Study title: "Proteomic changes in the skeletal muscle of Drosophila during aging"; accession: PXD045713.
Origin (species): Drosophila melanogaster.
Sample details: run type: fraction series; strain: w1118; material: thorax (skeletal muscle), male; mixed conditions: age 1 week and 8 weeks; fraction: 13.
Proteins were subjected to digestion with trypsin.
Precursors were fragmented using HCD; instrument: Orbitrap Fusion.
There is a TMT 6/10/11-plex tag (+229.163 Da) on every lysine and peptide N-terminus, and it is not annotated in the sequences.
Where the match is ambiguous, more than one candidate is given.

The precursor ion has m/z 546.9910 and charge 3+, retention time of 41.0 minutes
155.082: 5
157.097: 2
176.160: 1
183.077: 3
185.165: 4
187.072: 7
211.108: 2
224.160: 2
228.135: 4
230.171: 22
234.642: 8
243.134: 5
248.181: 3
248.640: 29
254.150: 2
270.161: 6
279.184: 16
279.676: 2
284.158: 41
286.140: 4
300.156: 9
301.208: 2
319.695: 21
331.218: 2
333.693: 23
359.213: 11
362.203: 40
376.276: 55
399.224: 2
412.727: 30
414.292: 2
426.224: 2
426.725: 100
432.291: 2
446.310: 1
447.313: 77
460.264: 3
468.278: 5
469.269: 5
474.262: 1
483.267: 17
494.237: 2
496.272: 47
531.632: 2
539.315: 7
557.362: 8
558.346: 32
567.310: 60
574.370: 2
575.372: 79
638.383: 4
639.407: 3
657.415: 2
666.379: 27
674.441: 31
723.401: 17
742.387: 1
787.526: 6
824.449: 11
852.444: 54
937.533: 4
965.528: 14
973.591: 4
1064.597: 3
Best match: EHAVGELVQAK (almost certain)
Formula: C67[13C]8H125N17[15N]2O21 | Precursor error: +0.3 ppm | Bonds covered: 10 of 10 | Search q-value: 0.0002 | From protein: Autophagy-related protein 9 (Atg9, A0A0B4KF86) | Location: 639-649 | Species: Drosophila melanogaster | Order not shown by the fragments: none
Fragment matches: 157.097 is internal-VG, 187.072 is internal-GE, 224.160 is y2^2, 228.135 is internal-VQ, 230.171 is tag ion, 243.134 is internal-EL, 248.640 is b2^2, 279.676 is y3-17^2, 284.158 is b3^2, 286.140 is internal-VGE, 300.156 is internal-GEL, 331.218 is a1, 333.693 is b4^2, 359.213 is b1, 362.203 is b5^2, 376.276 is y1, 399.224 is internal-VGEL, 426.725 is b6^2, 447.313 is y2, 468.278 is a2, 474.262 is b7-18^2, 483.267 is b7^2, 496.272 is b2, 539.315 is a3, 557.362 is y3-18, 558.346 is y3-17, 567.310 is b3, 575.372 is y3, 638.383 is a4, 657.415 is y4-17, 666.379 is b4, 674.441 is y4, 723.401 is b5, 787.526 is y5, 824.449 is a6, 852.444 is b6, 937.533 is a7, 965.528 is b7, 973.591 is y7, 1064.597 is b8